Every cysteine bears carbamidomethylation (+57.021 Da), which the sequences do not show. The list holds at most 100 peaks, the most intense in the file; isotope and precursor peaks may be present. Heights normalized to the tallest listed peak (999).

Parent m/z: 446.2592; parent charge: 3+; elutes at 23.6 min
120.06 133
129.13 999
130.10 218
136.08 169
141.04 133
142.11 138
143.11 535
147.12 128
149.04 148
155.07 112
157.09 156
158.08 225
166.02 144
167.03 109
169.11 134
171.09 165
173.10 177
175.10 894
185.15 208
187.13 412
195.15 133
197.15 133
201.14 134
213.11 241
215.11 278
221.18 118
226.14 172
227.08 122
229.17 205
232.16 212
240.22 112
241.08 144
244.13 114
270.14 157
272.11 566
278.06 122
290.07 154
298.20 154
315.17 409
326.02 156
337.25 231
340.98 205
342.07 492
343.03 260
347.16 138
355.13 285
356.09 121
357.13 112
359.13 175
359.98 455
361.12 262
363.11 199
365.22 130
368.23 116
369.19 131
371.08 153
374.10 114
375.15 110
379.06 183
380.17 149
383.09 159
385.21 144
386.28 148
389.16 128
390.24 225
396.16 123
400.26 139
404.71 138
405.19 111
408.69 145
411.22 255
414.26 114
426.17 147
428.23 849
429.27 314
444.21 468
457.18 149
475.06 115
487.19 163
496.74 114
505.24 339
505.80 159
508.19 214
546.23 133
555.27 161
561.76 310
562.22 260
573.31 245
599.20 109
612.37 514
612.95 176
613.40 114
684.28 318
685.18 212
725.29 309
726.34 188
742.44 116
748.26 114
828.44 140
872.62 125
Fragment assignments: 175.10 [y1+], 187.13 [a2+], 215.11 [b2+], 363.11 [y3+ or y6++], 505.24 [y8++], 561.76 [y9++], 612.37 [b5+ or y10++], 725.29 [y6+], 726.34 [y6+ iso1]
Ranked matches: {"LTLKRPQHGMR": "95%"}
PTMs: none; Molecular formula: C57H101N21O14S; Monoisotopic mass: 1335.7558 Da; Matched intensity: 16%; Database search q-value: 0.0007; Protein: 5-oxoprolinase subunit C (pxpC, P75745); Residues whose order the peaks leave open: L1-T2, K4-R5, P6-M10

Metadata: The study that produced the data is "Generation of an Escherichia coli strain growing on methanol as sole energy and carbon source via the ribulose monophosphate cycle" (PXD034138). Sample source (organism): Escherichia coli. Recorded for this sample: material: cells. Digested with trypsin. Spectra from Orbitrap Fusion Lumos. Low-resolution MS/MS; allow 0.5 m/z on fragment masses.